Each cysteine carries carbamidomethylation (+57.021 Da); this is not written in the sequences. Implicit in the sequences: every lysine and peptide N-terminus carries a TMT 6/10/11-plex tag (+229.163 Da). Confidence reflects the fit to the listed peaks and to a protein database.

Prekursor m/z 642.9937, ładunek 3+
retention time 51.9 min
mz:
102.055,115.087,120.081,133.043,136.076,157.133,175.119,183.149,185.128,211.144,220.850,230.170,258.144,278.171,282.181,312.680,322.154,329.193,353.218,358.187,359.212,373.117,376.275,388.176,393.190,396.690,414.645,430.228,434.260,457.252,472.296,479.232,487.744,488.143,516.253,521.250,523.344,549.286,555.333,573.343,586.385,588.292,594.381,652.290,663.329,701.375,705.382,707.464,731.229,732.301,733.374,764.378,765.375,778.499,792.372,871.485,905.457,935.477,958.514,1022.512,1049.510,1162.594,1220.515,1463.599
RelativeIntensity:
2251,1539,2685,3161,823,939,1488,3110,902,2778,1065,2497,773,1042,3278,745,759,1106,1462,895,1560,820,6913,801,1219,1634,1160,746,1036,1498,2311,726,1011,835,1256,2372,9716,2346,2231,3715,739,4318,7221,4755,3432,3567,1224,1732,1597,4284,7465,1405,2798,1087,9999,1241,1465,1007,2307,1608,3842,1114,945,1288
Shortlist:
1. GFDNELSGLLMQAM(ox)R | confident
PTMs: oxidation on M14; Molecular formula: C79[13C]4H136N21[15N]O26S2; Calculated mass: 1925.9542 Da; Mass error: +2.6 ppm; Order taken from the database: G1-F2
Matched peaks: 102.055 imm(E), 120.081 imm(F), 175.119 y1, 230.170 tag ion, 258.144 internal-LSG, 322.154 y2, 329.193 y3-CH4SO, 393.190 y3, 434.260 b2, 457.252 y4-CH4SO, 521.250 y4, 549.286 b3, 588.292 y5-CH4SO, 652.290 y5, 663.329 b4, 701.375 y6-CH4SO, 764.378 a5, 765.375 y6, 792.372 b5, 871.485 y8-CH4SO, 905.457 b6, 935.477 y8, 958.514 y9-CH4SO, 1022.512 y9, 1049.510 b8, 1162.594 b9

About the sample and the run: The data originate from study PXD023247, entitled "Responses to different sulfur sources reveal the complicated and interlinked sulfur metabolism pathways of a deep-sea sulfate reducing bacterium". The sample originates from Oceanidesulfovibrio marinus. Recorded for this sample: run type: fraction series; strain: CS1; material: cells. Protease for the digest: trypsin. Tandem mass spectra were obtained on Q Exactive Plus by means of HCD fragmentation.